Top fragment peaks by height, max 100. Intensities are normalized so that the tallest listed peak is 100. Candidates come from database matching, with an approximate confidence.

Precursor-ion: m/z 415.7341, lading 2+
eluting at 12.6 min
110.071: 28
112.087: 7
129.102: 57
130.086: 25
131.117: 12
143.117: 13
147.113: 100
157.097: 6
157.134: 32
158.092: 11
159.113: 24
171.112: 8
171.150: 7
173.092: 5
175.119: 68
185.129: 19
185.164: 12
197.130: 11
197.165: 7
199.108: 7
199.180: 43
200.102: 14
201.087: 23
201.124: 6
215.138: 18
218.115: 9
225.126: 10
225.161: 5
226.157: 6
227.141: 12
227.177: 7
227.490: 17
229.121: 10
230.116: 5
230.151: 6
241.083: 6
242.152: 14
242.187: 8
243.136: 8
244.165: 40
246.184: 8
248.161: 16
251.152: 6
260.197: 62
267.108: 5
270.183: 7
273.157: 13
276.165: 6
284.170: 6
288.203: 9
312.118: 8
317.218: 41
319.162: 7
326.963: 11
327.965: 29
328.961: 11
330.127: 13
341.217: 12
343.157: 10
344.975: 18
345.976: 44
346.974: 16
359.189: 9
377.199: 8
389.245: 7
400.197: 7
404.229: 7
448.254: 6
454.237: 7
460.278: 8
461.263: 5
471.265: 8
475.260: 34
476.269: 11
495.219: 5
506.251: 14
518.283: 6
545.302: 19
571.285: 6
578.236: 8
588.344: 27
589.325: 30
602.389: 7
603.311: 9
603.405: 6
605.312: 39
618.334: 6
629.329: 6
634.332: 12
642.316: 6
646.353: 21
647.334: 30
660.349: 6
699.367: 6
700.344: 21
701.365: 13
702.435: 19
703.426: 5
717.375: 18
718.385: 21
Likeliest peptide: LQEAELK
Est. probability: 98%
PTMs: none; Molecular formula: C36H63N9O13; Theoretical neutral mass: 829.4545 Da; Mass error: -1.1 ppm; Share of listed intensity explained: 24%; Bonds covered: 6 of 6; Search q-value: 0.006; Protein: CAP-Gly domain containing linker protein 1 (CLIP1, A0A3Q1MMB2); Species: Bos taurus
Labelled peaks: 129.102 = y1-H2O, 130.086 = y1-NH3, 147.113 = y1, 225.126 = b2-NH3, 242.152 = b2, 242.187 = y2-H2O, 260.197 = y2, 359.189 = y6^2, 389.245 = y3, 460.278 = y4, 589.325 = y5, 699.367 = y6-H2O, 700.344 = y6-NH3, 717.375 = y6

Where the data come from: Sample species: Bos taurus. Recorded for this sample: strain: Holstein; material: rumen epithelium. enzyme=trypsin. Instrument and fragmentation method: Q Exactive HF, HCD.